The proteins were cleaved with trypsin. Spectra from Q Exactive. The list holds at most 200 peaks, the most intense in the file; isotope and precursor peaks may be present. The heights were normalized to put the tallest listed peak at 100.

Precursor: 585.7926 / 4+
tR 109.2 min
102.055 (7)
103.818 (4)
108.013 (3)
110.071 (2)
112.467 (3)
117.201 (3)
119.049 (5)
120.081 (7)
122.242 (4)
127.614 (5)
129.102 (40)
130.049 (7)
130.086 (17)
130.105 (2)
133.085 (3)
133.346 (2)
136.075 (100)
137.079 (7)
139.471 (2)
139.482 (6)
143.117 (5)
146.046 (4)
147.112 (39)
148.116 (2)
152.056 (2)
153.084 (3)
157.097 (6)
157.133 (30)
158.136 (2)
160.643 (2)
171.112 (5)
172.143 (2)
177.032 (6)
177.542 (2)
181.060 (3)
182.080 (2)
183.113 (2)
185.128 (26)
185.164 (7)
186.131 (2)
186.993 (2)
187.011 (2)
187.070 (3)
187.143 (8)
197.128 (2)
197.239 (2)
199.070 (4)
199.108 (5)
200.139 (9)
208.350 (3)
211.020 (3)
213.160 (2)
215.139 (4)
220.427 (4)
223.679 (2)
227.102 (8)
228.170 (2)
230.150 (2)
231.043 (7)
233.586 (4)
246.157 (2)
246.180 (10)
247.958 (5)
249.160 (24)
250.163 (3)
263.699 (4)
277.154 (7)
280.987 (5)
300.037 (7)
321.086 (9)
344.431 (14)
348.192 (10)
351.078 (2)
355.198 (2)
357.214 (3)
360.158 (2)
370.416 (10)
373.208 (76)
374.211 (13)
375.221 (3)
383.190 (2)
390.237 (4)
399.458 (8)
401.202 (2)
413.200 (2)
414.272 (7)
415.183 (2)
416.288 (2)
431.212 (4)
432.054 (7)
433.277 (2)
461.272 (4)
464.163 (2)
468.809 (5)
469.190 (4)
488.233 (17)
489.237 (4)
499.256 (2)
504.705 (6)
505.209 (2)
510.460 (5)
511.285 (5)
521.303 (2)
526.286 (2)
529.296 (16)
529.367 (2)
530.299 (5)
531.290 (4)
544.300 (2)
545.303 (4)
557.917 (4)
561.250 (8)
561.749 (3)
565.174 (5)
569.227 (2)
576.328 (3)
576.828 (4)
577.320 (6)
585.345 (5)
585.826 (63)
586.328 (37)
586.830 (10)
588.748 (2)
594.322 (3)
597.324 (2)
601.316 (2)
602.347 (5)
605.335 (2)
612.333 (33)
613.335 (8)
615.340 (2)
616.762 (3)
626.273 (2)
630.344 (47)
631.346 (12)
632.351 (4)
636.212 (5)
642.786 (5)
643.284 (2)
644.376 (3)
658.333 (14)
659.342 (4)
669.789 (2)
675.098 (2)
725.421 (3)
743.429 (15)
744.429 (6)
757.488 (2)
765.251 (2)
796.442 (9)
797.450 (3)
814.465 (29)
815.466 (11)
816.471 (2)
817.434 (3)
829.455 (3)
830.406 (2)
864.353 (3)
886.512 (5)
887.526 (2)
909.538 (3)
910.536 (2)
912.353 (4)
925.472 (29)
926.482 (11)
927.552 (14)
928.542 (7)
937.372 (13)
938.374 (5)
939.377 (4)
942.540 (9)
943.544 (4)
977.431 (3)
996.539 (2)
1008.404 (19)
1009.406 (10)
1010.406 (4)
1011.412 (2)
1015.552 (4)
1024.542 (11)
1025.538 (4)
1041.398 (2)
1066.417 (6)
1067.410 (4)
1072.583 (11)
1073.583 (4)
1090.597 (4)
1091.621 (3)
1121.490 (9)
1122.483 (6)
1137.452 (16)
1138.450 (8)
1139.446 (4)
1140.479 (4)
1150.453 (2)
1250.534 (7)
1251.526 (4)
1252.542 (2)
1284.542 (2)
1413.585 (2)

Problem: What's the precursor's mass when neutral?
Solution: The calculation (m/z − 1.00728) × 4 returns 2339.141 Da.

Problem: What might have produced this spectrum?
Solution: KATLDTLALYLAC[+305.0682]GIDPEK 90%

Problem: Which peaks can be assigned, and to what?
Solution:
m/z 102.055: imm(E)
m/z 129.102: y1-H2O
m/z 130.086: y1-NH3
m/z 130.105: y1-H2O M+1
m/z 136.075: imm(Y)
m/z 137.079: imm(Y) M+1
m/z 143.117: int GI-CO
m/z 147.112: y1
m/z 148.116: y1 M+1
m/z 157.133: int LA-CO
m/z 158.136: int LA-CO M+1
m/z 171.112: int GI
m/z 172.143: a2
m/z 183.113: b2-NH3
m/z 185.128: int LA
m/z 186.131: int LA M+1
m/z 187.143: int TL-CO
m/z 197.128: int TL-H2O
m/z 199.108: int PE-CO
m/z 200.139: b2
m/z 215.139: int TL
m/z 227.102: int PE
m/z 249.160: int LY-CO
m/z 250.163: int LY-CO M+1
m/z 277.154: int LY
m/z 348.192: int ALY
m/z 355.198: y3-H2O
m/z 373.208: y3
m/z 374.211: y3 M+1
m/z 383.190: int GIDP
m/z 390.237: int LYL
m/z 401.202: int ATLD
m/z 414.272: b4
m/z 431.212: int TLDT
m/z 461.272: int LALY
m/z 488.233: y4
m/z 489.237: y4 M+1
m/z 511.285: b5-H2O
m/z 529.296: b5
m/z 530.299: b5 M+1
m/z 569.227: y8^2
m/z 601.316: y5
m/z 602.347: b11^2
m/z 612.333: b6-H2O
m/z 613.335: b6-H2O M+1
m/z 616.762: y9-H2O^2
m/z 630.344: b6
m/z 631.346: b6 M+1
m/z 632.351: b6 M+2
m/z 658.333: y6
m/z 659.342: y6 M+1
m/z 725.421: b7-H2O
m/z 743.429: b7
m/z 744.429: b7 M+1
m/z 814.465: b8
m/z 815.466: b8 M+1
m/z 816.471: b8 M+2
m/z 909.538: b9-H2O
m/z 910.536: b9-H2O M+1
m/z 927.552: b9
m/z 1066.417: y7
m/z 1137.452: y8
m/z 1138.450: y8 M+1
m/z 1139.446: y8 M+2
m/z 1250.534: y9
m/z 1413.585: y10